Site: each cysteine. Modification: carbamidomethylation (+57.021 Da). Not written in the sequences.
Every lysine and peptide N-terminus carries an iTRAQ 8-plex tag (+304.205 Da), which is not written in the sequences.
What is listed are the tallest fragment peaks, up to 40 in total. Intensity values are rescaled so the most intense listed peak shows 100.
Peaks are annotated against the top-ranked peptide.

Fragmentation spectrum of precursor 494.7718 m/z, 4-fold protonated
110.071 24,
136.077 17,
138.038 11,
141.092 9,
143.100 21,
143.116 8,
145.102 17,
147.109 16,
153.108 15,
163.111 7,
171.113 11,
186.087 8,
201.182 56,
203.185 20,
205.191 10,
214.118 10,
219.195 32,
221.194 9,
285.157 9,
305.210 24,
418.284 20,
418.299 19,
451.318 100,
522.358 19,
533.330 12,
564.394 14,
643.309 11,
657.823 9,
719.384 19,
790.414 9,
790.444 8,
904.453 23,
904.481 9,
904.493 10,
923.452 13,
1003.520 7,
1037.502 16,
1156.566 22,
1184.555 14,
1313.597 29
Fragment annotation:
y1+ +K	451.318
y2+ +I	564.394
b5+	923.452
b7+ +GG	1037.502
b8+ +F	1184.555
b9+ +E	1313.597
b4-H2O+	790.414
a8+	1156.566
whole tag	305.210
Rank 1: SMREDGGFEVIK
Probability: 99%
Elemental formula: C72[13C]14H142N22[15N]2O26S | Monoisotopic mass: 1975.0658 Da | Error: -3.9 ppm | Share of listed intensity explained: 34% | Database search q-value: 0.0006 | Measured neutral mass: 1975.058 Da

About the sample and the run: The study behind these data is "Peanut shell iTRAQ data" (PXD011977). This sample is of Arachis hypogaea origin. Experimental condition: run type: fraction series; material: shell; extract: high-pH reversed-phase peptide fraction; itraq channels: mixed treatment conditions. The peptides result from digestion with trypsin. For these measurements the instrument was TripleTOF 5600.